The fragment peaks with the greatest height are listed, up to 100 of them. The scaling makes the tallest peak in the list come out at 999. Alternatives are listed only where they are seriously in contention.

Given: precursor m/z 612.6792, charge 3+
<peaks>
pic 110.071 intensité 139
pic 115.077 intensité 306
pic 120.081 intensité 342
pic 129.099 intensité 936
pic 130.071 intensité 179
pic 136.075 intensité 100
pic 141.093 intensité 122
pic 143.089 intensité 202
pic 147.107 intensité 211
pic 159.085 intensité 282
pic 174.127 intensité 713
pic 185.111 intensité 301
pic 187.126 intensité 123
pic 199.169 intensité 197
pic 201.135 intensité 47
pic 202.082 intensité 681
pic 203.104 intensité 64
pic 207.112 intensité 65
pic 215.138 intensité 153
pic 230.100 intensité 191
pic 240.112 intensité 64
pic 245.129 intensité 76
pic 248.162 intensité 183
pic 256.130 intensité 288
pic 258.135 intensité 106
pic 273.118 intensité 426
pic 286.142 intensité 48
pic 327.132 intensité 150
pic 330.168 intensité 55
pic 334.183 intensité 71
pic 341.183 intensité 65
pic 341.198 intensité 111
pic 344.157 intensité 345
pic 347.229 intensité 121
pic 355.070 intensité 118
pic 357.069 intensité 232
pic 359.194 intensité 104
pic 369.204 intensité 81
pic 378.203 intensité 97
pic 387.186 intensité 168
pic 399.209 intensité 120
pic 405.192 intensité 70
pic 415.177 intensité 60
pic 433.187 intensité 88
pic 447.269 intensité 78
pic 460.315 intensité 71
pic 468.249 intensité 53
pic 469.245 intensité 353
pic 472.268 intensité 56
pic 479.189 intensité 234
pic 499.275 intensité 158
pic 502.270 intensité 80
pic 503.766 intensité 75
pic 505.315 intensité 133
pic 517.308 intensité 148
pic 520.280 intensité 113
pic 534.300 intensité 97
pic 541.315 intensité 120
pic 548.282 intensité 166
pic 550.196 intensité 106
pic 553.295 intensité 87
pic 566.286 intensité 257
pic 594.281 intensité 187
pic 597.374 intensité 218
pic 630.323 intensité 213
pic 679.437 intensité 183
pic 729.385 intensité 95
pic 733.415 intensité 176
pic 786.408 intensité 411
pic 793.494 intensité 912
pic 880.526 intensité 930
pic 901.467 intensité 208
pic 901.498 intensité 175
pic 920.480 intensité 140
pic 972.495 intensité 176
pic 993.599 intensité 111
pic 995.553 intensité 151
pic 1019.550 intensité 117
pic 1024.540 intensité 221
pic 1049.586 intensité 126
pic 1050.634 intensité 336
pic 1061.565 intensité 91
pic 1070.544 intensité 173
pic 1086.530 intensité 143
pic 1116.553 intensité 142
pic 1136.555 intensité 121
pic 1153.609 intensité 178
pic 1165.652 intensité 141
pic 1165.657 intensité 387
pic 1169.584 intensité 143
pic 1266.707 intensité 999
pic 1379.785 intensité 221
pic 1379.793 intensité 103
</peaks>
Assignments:
248.162 → y2
347.229 → y3
460.315 → y4
597.374 → y5
793.494 → y7
880.526 → y8
993.599 → y9
1050.634 → y10
1165.657 → y11
1266.707 → y12
1379.793 → y13
202.082 → b2
273.118 → b3
344.157 → b4
786.408 → b8
517.308 → y10-NH3(2+)
327.132 → b4-NH3
553.295 → b6-NH3
245.129 → a3
286.142 → internal DGL
330.168 → internal ITD
387.186 → internal ITDG
447.269 → internal PVHI
110.071 → imm H
Possible sequences:
1) NSAAIITDGLSPVHIVTK: 99%
Modifications: none
Chemical formula: C81H138N22O26
Precursor error: +0.3 ppm
Share of listed intensity explained: 38%
Measured neutral mass: 1835.016 Da
Stretches of unproven order: N1-S2, P12-V13, T17-K18

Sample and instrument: Enzymatic digestion was performed using trypsin.